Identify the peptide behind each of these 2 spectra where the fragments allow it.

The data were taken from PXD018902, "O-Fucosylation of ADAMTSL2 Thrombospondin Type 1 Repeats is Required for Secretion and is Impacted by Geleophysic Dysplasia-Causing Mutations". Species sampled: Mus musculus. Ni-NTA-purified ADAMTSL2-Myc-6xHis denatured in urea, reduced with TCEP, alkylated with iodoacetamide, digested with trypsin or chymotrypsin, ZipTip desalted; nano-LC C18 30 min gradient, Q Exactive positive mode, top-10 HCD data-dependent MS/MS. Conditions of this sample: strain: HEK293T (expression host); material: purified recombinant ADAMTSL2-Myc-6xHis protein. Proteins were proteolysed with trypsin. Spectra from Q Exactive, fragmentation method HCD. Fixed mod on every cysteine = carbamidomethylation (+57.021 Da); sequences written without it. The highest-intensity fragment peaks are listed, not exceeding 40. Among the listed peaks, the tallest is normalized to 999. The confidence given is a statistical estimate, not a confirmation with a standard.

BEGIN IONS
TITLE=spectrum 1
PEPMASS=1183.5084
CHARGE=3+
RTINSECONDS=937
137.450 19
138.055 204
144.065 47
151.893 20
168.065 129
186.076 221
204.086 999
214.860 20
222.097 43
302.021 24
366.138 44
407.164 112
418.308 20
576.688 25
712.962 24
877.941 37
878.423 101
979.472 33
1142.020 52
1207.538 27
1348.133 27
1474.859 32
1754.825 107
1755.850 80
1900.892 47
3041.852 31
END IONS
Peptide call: no peptide assigned
Observed mass: 3547.503 Da

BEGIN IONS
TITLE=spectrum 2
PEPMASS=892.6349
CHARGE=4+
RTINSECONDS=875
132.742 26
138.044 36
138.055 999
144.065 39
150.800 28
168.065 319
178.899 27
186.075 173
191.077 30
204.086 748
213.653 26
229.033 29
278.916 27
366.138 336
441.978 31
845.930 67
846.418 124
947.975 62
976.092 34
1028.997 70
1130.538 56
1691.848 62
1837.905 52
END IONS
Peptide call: none found
Observed mass: 3566.510 Da